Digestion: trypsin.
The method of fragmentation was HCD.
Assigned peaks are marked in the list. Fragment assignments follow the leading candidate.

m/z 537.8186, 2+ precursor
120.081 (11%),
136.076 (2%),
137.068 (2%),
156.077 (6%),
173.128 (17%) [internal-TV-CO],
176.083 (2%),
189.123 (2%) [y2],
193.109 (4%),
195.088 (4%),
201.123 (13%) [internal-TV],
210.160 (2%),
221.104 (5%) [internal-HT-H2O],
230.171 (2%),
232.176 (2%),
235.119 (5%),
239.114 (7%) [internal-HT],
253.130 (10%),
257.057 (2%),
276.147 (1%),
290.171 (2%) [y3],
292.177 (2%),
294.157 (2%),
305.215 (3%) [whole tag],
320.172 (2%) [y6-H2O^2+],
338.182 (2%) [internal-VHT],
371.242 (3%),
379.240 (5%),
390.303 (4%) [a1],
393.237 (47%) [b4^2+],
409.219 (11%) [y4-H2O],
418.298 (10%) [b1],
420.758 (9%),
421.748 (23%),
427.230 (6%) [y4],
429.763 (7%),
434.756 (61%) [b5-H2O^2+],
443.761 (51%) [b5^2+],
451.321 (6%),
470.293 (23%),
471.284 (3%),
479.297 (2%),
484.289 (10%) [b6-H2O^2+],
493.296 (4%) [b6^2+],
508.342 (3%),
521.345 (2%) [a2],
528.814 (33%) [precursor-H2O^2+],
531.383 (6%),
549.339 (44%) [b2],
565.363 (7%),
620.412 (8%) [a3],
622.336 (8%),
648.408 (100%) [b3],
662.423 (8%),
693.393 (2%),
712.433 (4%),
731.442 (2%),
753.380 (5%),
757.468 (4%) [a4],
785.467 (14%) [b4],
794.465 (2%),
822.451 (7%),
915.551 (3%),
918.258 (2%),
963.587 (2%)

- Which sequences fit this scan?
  {"[TMTpro]-LMVHTVA": "98%"}